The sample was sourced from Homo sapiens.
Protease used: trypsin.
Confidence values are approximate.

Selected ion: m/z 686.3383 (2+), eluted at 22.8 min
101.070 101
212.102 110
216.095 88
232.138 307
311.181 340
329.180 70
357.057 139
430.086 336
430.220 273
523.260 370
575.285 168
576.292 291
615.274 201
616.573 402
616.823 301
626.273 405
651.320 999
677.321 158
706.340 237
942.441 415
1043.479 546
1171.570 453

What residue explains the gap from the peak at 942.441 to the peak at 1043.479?
A gap of 101.038 fits threonine (T), residue mass 101.048.

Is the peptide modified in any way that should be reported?
No modifications to list.

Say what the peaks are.
232.138,y2
523.260,y4
651.320,y5
942.441,y7
1043.479,y8
1171.570,y9
329.180,b3
575.285,b5-H2O
677.321,precursor-H2O++
216.095,internal SQ
101.070,Q immonium

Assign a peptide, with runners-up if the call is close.
ISQTYQQQYGR
How sure: confident

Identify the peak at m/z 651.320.
The annotation at m/z 651.320 is y5, which stands for the last 5 residues (QQYGR), charge 1+.

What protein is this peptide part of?
Annexin A4 (ANXA4, P09525), residues 124 to 134.

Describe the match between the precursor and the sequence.
The calculated m/z is 686.3362, so the error is +3.0 ppm.

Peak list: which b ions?
b3.